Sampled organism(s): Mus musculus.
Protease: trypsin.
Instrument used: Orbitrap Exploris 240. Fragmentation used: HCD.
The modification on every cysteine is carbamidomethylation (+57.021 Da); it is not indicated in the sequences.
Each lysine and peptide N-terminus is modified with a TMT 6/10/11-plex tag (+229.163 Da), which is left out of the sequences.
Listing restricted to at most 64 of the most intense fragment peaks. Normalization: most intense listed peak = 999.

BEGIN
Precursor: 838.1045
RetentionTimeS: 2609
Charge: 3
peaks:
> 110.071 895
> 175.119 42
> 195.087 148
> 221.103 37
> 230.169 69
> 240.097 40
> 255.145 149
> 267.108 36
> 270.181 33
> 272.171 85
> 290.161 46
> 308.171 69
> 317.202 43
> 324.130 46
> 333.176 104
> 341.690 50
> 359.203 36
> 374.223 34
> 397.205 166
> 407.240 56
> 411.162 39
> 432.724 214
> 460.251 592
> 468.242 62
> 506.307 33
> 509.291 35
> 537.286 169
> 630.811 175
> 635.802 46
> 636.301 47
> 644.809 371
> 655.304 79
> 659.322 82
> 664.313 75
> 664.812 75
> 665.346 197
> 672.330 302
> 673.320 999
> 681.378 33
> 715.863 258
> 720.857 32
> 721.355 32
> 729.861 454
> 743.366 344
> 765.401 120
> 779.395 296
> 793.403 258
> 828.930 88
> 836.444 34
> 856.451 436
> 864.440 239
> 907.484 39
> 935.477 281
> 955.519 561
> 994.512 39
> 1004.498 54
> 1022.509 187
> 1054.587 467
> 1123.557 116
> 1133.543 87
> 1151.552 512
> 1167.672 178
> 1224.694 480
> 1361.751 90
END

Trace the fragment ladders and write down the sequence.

The precursor appears at m/z 838.1045 with charge 3+; its neutral mass is 2511.292 Da.

Series: y; read from: C-terminus; start: water plus a proton (19.018):
y1 175.119: +156.101 = R
y2 272.171: +97.052 = P
y3 359.203: +87.032 = S
y4 460.251: +101.048 = T
y6 672.330: +212.079 = tentatively D + P, order unknown
y7 743.366: +71.036 = A
y8 856.451: +113.085 = L/I
y9 955.519: +99.068 = V
y10 1054.587: +99.068 = V
y11 1167.672: +113.085 = L/I
y12 1224.694: +57.022 = G
y13 1361.751: +137.057 = H
Intact peptide (MH+) less the final y ion: 1150.55 = a gap, left open

In the b series, reading runs from the N-terminus and begins at a proton (1.007):
b1 317.202: +316.195 = S with the terminal +229.16
b2 374.223: +57.021 = G
b3 537.286: +163.063 = Y
b4 665.346: +128.060 = Q
b5 793.403: +128.057 = Q
b6 864.440: +71.037 = A
b7 935.477: +71.037 = A
b8 1022.509: +87.032 = S
b9 1151.552: +129.043 = E

The steps fix SGYQQAASEHGLVVLA[212.079]TSPR, where a mass stands for residues that they leave open. L stands for leucine or isoleucine, which have the same mass.

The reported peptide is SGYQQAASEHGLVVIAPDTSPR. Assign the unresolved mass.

212.079 = PD (calculated 212.080)
Whole peptide: calculated 2511.292 Da, measured 2511.292.

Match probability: 0.99
Fragment ions:
  175.119 y1+
  272.171 y2+
  359.203 y3+
  460.251 y4+
  672.330 y6+
  743.366 y7+
  856.451 y8+
  955.519 y9+
  1054.587 y10+
  1167.672 y11+
  1224.694 y12+
  1361.751 y13+
  681.378 y13++
  317.202 b1+
  374.223 b2+
  537.286 b3+
  665.346 b4+
  793.403 b5+
  864.440 b6+
  935.477 b7+
  1022.509 b8+
  1151.552 b9+
  644.809 b10++
  673.320 b11++
  729.861 b12++
  779.395 b13++
  828.930 b14++
  255.145 y2-NH3+
  655.304 y6-NH3+
  1004.498 b8-H2O+
  1133.543 b9-H2O+
  635.802 b10-H2O++
  636.301 b10-NH3++
  664.313 b11-H2O++
  664.812 b11-NH3++
  720.857 b12-H2O++
  721.355 b12-NH3++
  509.291 a3+
  836.444 a6+
  907.484 a7+
  994.512 a8+
  1123.557 a9+
  195.087 int HG
  267.108 int EH
  270.181 int GLV
  308.171 int HGL
  324.130 int EHG
  397.205 int IAPD
  407.240 int HGLV
  411.162 int SEHG
  110.071 imm. H
  230.169 whole tag